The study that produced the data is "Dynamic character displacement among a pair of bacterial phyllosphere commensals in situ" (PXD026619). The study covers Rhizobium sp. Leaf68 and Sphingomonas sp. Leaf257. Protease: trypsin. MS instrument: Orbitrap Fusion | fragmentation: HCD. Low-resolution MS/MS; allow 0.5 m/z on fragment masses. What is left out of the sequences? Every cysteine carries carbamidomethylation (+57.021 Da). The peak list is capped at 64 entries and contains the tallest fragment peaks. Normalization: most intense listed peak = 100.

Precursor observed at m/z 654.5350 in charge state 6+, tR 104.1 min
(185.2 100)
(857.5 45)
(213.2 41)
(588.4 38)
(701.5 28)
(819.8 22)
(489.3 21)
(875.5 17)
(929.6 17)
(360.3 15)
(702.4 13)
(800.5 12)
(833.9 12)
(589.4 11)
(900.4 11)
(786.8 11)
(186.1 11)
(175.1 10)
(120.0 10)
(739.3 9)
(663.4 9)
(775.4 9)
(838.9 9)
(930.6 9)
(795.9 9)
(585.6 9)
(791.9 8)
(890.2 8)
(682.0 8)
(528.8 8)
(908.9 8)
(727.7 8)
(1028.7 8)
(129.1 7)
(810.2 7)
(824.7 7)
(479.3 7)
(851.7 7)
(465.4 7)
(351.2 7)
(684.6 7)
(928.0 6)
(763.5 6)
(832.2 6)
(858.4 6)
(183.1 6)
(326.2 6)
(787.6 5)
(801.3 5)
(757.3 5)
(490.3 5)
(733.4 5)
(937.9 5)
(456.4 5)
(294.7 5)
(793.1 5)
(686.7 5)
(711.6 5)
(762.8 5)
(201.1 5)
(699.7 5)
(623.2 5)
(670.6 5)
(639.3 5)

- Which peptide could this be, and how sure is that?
  #1 LVLVGDSAHGIHPIAGQGVNLGYRDVAALVEVLVEGKR - confident

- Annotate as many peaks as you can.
  a2 (185.2) | b2 (213.2) | y5 (588.4) | y6 (701.5) | y4 (489.3) | y8 (929.6) | y3 (360.3) | y6 13C (702.4) | y7 (800.5) | y5 13C (589.4) | y1 (175.1) | y24^3 (838.9) | y8 13C (930.6) | y22^3 (795.9) | y9 (1028.7) | b3 (326.2) | y4 13C (490.3) | y5^2 (294.7)

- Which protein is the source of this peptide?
  UbiH/UbiF/VisC/COQ6 family ubiquinone biosynthesis hydroxylase (HKX05_11295, A0A7Y7QUN1, Sphingomonas sanguinis), residues 283 to 320 (other genes whose proteins hold it: 3).

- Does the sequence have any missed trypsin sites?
  Yes; the enzyme missed 2, after R24 and K37.

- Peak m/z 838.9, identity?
  At m/z 838.9: y24^3, corresponding to the last 24 residues (AGQGVNLGYRDVAALVEVLVEGKR), charge 3+.